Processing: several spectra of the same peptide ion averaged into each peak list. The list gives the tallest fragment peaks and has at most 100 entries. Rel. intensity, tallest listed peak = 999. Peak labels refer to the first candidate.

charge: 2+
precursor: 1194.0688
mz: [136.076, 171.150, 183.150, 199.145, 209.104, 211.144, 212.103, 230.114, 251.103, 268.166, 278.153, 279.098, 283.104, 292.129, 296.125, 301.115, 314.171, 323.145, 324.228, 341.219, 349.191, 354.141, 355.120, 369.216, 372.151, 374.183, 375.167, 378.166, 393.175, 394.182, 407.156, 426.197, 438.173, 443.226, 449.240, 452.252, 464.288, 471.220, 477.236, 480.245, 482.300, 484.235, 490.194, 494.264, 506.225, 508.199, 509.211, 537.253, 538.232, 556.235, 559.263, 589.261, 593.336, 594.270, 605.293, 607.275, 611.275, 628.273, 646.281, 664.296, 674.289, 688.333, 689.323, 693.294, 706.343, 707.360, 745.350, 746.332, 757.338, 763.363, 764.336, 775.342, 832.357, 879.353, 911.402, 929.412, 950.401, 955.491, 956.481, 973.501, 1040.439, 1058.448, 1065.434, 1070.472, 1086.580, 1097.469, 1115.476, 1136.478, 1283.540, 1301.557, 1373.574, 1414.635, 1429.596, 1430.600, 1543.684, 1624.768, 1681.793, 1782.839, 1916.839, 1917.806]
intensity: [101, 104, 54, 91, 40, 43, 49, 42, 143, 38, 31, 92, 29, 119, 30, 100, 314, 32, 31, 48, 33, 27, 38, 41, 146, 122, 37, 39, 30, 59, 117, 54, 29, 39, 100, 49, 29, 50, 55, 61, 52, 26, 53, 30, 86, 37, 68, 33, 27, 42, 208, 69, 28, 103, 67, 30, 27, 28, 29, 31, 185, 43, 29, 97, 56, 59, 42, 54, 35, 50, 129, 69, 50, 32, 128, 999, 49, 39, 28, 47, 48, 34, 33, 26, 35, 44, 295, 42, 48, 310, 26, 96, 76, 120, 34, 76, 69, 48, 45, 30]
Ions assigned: 374.183 (y(3) +HAF), 559.263 (y(5) +GQ), 674.289 (y(6) +N[+0.9840]), 775.342 (y(7) +T), 832.357 (y(8) +G), 929.412 (y(9) +P), 1058.448 (y(10) +E), 1115.476 (y(11) +G), 1301.557 (y(12) +W), 1414.635 (y(13) +I), 1624.768 (y(15) +PI), 1681.793 (y(16) +G), 1782.839 (y(17) +T), 199.145 (b(2) +VV), 314.171 (b(3) +D), 477.236 (b(4) +Y), 605.293 (b(5) +Q), 706.343 (b(6) +T), 763.363 (b(7) +G), 973.501 (b(9) +PI), 1086.580 (b(10) +I), 484.235 (y(4)-H2O), 911.402 (y(9)-H2O), 1040.439 (y(10)-H2O), 1097.469 (y(11)-H2O), 1283.540 (y(12)-H2O), 688.333 (b(6)-H2O), 689.323 (b(6)-NH3), 745.350 (b(7)-H2O), 746.332 (b(7)-NH3), 955.491 (b(9)-H2O), 956.481 (b(9)-NH3), 171.150 (a(2)), 449.240 (a(4)), 183.150 (internal PI-CO), 209.104 (internal HA), 211.144 (internal PI), 212.103 (internal QT-H2O), 230.114 (internal QT), 251.103 (internal DY-CO), 268.166 (internal GPI), 279.098 (internal DY), 292.129 (internal YQ), 301.115 (internal N[+0.9840]GQ), 323.145 (internal GQH), 324.228 (internal PII), 369.216 (internal TGPI), 375.167 (internal YQT-H2O), 378.166 (internal VDY), 393.175 (internal YQT), 394.182 (internal GQHA), 407.156 (internal DYQ), 438.173 (internal N[+0.9840]GQH), 506.225 (internal VDYQ), 508.199 (internal DYQT), 556.235 (internal PGTN[+0.9840]GQ), 136.076 (immonium Y)
Top candidate: VVDYQTGPIIWGEPGTN[+0.9840]GQHAF, 99%
Modifications: deamidation on N17; Formula: C109H155N27O34; Monoisotopic mass: 2386.1230 Da; Share of listed intensity explained: 72%; Backbone bonds with an ion: 16 of 21; Protein: Glucose-6-phosphate isomerase (pgi, P0A6T1); Residues: 367-388

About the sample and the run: Organism of origin: Escherichia coli. Ion dissociation was performed by HCD.